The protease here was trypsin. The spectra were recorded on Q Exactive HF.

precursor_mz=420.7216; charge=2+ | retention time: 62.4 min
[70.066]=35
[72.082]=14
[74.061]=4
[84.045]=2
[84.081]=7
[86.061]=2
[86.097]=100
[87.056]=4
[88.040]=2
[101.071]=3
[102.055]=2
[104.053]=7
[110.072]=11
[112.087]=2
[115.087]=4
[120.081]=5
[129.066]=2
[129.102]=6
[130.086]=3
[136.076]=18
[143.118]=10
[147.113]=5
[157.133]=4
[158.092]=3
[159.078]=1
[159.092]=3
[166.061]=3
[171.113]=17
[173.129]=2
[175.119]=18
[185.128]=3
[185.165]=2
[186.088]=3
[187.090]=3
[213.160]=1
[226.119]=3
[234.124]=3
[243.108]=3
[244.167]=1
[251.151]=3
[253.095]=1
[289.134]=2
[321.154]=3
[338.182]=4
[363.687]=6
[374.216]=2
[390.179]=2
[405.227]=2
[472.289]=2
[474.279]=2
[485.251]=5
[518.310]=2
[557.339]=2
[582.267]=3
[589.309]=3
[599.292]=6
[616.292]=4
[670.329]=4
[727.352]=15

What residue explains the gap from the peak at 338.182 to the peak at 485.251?
Subtraction gives 147.069, which matches the residue mass of phenylalanine (F) (147.068).

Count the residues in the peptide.
The peptide is 7 residues long.

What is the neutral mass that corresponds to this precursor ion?
839.429 Da, i.e. (m/z − 1.00728) × 2.

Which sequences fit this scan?
#1 LGANFYR (very strong)

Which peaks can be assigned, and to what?
- 86.097: immonium L/I
- 136.076: immonium Y
- 175.119: y1
- 171.113: b2
- 727.352: y6
- 143.118: a2
- 599.292: y4
- 120.081: immonium F
- 485.251: y3
- 670.329: y5
- 338.182: y2
- 87.056: immonium N
- 582.267: y4-NH3
- 101.071: internal-GA-CO
- 243.108: internal-GAN
- 321.154: y2-NH3
- 158.092: y1-NH3
- 186.088: internal-AN
- 129.066: internal-GA
- 112.087: immonium R-NH3
- 390.179: internal-GANF

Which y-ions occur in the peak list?
y1, y2, y3, y4, y5 and y6.

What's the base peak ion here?
For m/z 86.097, the assignment is immonium L/I: the immonium ion of leucine or isoleucine.